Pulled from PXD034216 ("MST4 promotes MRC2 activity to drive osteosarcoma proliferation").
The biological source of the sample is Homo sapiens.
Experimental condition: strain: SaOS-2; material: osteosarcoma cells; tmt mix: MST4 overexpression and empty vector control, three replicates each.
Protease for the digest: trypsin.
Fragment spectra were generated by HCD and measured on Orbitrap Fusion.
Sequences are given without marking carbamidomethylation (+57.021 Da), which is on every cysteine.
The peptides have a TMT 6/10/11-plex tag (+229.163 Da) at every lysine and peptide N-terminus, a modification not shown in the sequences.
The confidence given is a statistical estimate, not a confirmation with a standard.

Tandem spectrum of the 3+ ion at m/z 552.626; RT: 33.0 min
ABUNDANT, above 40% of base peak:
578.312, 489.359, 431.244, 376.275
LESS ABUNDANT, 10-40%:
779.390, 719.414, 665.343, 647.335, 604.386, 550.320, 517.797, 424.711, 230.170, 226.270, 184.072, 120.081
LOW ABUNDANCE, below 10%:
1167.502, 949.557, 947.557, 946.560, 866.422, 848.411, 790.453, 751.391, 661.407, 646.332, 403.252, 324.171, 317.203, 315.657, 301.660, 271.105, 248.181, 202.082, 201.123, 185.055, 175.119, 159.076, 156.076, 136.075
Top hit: SNFSNSADDIK - 99%
Chemical formula: C65[13C]8H116N16[15N]2O25
Calculated monoisotopic mass: 1654.8568 Da
Intensity explained: 80%
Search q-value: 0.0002
Protein match: Chromobox protein homolog 5 (CBX5, P45973)
Species: Homo sapiens
Measured neutral mass: 1654.856 Da
Residues whose order the peaks leave open: none
Peak annotations: 120.081 = F immonium; 159.076 = int(SA); 184.072 = int(SN-18); 202.082 = int(SN); 230.170 = intact tag; 317.203 = b1; 376.275 = y1; 403.252 = a2; 431.244 = b2; 489.359 = y2; 550.320 = a3; 578.312 = b3; 604.386 = y3; 647.335 = b4-18; 665.343 = b4; 719.414 = y4; 751.391 = a5; 779.390 = b5; 790.453 = y5; 848.411 = b6-18; 866.422 = b6; 1167.502 = b9